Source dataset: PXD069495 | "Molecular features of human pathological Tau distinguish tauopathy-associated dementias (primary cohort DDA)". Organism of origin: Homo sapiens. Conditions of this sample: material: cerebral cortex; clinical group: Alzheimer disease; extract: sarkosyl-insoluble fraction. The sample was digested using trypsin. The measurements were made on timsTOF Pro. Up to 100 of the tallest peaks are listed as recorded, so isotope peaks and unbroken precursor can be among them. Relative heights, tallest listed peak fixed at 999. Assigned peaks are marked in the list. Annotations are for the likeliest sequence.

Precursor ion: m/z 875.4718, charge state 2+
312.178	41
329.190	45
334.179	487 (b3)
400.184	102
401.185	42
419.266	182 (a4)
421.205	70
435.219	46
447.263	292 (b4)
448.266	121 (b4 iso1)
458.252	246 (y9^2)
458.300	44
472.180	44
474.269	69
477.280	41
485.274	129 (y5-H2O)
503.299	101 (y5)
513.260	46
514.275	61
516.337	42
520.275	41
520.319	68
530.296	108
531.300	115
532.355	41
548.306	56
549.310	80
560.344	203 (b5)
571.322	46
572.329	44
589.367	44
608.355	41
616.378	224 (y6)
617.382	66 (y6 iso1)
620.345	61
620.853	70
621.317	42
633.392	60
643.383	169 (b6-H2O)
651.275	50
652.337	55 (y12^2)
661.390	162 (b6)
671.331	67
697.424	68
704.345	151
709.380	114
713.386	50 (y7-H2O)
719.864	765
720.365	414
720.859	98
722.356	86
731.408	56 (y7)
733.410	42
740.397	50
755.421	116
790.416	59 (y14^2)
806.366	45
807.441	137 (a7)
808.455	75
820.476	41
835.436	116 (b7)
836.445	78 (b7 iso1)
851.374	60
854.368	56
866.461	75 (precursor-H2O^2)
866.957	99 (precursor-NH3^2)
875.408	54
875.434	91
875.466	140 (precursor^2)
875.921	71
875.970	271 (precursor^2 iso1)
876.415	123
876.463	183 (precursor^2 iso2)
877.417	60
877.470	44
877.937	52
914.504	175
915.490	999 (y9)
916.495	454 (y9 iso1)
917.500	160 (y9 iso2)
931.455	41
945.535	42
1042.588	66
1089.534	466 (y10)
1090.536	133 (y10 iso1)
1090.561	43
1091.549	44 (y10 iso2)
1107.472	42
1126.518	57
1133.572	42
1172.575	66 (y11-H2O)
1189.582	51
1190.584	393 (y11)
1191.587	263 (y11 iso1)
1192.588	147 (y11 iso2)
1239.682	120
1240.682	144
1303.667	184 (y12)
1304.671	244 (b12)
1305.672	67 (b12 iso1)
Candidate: LGYILTC(+71.04)PSN(+0.98)LGTGLR [high]
Elemental formula: C77H128N20O24S
Theoretical neutral mass: 1748.9131 Da
Mass error: +9.1 ppm
Explained intensity: 58%
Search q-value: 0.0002
Residues whose order the peaks leave open: L1-G2, P8-S9, T13-R16